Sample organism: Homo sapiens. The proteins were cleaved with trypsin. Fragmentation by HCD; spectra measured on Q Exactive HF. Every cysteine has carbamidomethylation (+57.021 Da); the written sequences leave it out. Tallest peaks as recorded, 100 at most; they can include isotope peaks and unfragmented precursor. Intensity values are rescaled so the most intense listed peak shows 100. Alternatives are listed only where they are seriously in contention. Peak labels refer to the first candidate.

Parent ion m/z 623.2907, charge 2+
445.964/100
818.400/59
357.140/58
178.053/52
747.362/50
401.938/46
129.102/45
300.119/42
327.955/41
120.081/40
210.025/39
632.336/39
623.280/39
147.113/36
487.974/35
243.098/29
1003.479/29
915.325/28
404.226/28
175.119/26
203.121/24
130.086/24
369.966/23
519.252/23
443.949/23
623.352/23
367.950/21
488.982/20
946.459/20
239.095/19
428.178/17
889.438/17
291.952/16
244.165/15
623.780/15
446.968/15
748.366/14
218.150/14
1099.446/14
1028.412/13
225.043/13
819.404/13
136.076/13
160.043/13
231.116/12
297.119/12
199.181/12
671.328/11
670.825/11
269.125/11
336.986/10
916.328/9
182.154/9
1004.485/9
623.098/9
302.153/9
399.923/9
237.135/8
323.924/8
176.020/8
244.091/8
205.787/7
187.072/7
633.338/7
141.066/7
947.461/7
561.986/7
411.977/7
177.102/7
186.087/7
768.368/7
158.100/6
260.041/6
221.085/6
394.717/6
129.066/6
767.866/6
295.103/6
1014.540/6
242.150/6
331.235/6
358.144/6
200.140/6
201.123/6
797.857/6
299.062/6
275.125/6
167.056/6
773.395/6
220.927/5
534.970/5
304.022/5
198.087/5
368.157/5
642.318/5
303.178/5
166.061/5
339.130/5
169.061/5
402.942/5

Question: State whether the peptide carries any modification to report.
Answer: Modified: yes (acetylation on the N-terminus).

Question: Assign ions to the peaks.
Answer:
mz,ion
175.119,y1 +R
303.178,y2 +Q
404.226,y3 +T
519.252,y4 +D
632.336,y5 +L
747.362,y6 +D
818.400,y7 +A
889.438,y8 +A
946.459,y9 +G
1003.479,y10 +G
243.098,b2 +[Acetyl]-AE
300.119,b3 +G
357.140,b4 +G
428.178,b5 +A
339.130,b4-H2O
186.087,internal GGA
244.091,internal EGG
358.144,b4 M+1
633.338,y5 M+1
748.366,y6 M+1
819.404,y7 M+1
947.461,y9 M+1
1004.485,y10 M+1

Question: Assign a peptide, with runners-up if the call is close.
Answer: [Acetyl]-AEGGAADLDTQR
Probability correct: 0.99

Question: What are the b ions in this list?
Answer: b2, b3, b4 and b5.

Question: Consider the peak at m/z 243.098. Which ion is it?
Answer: m/z 243.098 = b2; the first 2 residues (AE), charge 1+.

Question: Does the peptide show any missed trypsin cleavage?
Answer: There are none.

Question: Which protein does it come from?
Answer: Ubiquitin carboxyl-terminal hydrolase 15 (USP15, Q9Y4E8), residues 2 to 13.